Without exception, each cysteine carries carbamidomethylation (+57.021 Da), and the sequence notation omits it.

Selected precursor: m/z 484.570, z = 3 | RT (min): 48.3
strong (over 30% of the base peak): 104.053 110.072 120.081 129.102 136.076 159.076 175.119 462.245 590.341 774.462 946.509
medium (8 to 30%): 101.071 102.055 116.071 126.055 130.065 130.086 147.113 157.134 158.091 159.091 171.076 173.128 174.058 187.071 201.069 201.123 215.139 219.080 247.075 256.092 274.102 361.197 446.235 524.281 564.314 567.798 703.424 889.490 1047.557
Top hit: MDASTGDAIKTWR (prob. 99%)
Mods: none
Molecular formula: C61H98N18O21S
Cleavages seen: 11 of 12
Protein match: Fermitin family homolog 2 (FERMT2, Q96AC1)
Protein positions: 596-608
Species: Homo sapiens
Neutral mass: 1450.688 Da
Interpreted peaks: Imm-M = 104.053, y1-NH3 = 158.091, internal AS = 159.076, Imm-W = 159.091, y1 = 175.119, internal DA = 187.071, a2 = 219.080, b2 = 247.075, internal DAS-H2O = 256.092, internal DAS = 274.102, y2 = 361.197, y3 = 462.245, y9++ = 524.281, y10++ = 567.798, y4 = 590.341, y5 = 703.424, y6 = 774.462, y7 = 889.490, y8 = 946.509, y9 = 1047.557

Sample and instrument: The analysed material came from Homo sapiens. Sample details: material: primary fibroblasts; treatment: untreated control; extract: cytoplasmic fraction; method: LC-MS/MS data-dependent, Q Exactive, label-free. Digested with trypsin. Fragmentation by HCD.